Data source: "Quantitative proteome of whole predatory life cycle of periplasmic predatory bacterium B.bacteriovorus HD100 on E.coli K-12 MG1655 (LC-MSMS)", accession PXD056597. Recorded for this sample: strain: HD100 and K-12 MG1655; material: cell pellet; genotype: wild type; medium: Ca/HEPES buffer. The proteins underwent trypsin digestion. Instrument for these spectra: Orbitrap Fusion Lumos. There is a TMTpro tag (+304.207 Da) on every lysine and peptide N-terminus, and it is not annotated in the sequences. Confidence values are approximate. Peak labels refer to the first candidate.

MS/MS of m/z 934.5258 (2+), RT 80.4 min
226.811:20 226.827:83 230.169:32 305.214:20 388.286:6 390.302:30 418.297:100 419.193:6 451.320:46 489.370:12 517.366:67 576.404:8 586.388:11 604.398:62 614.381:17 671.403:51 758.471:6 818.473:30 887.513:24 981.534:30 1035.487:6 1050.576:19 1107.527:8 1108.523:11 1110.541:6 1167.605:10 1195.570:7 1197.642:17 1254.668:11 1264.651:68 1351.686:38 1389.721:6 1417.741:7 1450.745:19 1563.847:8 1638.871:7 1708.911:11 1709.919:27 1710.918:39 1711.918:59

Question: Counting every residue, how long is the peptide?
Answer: 11 residues long.

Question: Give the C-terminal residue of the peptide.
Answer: K = lysine.

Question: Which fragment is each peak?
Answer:
- y1 +K, 451.32
- y2 +Y, 614.38
- y3 +G, 671.40
- y4 +F, 818.47
- y5 +Y, 981.53
- y7 +GE, 1167.61
- y8 +P, 1264.65
- y9 +S, 1351.69
- y10 +V, 1450.75
- b1 +L, 418.30
- b2 +V, 517.37
- b3 +S, 604.40
- b5 +PG, 758.47
- b6 +E, 887.51
- b7 +Y, 1050.58
- b8 +F, 1197.64
- b9 +G, 1254.67
- b10 +Y, 1417.74
- b3-18, 586.39
- a1, 390.30
- a2, 489.37
- a3, 576.40
- intact tag, 305.21

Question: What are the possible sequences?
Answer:
1. LVSPGEYFGYK | high

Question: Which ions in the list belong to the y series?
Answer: y1, y2, y3, y4, y5, y7, y8, y9 and y10.